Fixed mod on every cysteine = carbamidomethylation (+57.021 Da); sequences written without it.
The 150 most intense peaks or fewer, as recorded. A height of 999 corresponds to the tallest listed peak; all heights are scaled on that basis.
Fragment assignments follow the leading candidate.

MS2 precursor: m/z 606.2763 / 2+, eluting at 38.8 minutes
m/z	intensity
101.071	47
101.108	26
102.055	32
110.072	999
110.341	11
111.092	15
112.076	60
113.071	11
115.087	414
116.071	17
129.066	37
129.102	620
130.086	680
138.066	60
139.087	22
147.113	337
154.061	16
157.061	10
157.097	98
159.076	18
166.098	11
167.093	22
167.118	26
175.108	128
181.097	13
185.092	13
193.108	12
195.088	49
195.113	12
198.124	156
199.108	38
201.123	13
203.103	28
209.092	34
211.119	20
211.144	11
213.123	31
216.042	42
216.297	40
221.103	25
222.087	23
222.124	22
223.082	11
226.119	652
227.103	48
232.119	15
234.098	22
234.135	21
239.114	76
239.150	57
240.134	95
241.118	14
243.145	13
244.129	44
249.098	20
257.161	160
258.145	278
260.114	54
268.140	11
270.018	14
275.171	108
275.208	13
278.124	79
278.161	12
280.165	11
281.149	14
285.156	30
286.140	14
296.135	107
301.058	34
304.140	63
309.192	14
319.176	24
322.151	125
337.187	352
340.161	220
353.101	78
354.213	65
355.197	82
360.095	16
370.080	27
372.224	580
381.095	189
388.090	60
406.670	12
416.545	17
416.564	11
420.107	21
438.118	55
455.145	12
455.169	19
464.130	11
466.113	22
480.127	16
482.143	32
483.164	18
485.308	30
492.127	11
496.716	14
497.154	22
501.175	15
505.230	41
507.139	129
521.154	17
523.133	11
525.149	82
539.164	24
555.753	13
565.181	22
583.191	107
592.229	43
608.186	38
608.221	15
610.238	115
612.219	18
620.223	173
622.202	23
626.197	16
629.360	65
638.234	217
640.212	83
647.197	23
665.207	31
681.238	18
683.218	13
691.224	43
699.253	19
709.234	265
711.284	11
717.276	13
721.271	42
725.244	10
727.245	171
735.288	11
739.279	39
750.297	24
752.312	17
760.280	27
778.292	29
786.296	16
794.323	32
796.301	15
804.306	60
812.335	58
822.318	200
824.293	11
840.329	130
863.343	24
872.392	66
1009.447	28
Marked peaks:
- immonium Q, 101.07
- immonium K, 101.11
- immonium H, 110.07
- y1-H2O, 129.10
- y1-NH3, 130.09
- y1, 147.11
- a2, 175.11
- b2-H2O, 185.09
- internal PQ-CO, 198.12
- internal SL, 201.12
- b2, 203.10
- internal TH-CO, 211.12
- internal LP, 211.14
- immonium Y(ph), 216.04
- internal TH-H2O, 221.10
- internal PQ, 226.12
- internal TH, 239.11
- y2-H2O, 257.16
- y2-NH3, 258.15
- y2, 275.17
- y5-NH3 2+, 278.16
- internal Y(ph)G, 301.06
- b3-H2O, 322.15
- b3, 340.16
- internal HY(ph)-CO, 353.10
- y3-H2O, 354.21
- y3-NH3, 355.20
- internal Y(ph)GS-H2O, 370.08
- y3, 372.22
- internal HY(ph), 381.10
- internal Y(ph)GS, 388.09
- internal HY(ph)G, 438.12
- internal THY(ph)-H2O, 464.13
- internal THY(ph), 482.14
- y4, 485.31
- y8-NH3 2+, 496.72
- internal Y(ph)GSL, 501.18
- y8 2+, 505.23
- internal HY(ph)GS, 525.15
- internal THY(ph)G, 539.16
- y9 2+, 555.75
- b4-H2O, 565.18
- b4, 583.19
- a5, 612.22
- b5-H2O, 622.20
- y6, 629.36
- b5, 640.21
- a6, 699.25
- b6-H2O, 709.23
- b6, 727.25
- a7, 812.34
- b7-H2O, 822.32
- b7, 840.33
- y7, 872.39
- y8, 1009.45
Peptide: TTHY(ph)GSLPQK
Probability correct: 0.99
Mods: phosphorylation on Y4; Monoisotopic mass: 1210.5384 Da; Matched intensity: 66%; Bond coverage: 9 of 9; Protein match: Myelin basic protein (Mbp, P04370); Protein positions: 196-205; Species: Mus musculus; Residues whose order the peaks leave open: none

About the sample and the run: Derived from Mus musculus. Recorded for this sample: method: TMT labelled, phosphopeptide enrichment, LC-MS/MS; extract: phosphotyrosine enrichment. Cleavage enzyme: trypsin. MS2 fragmentation method: HCD.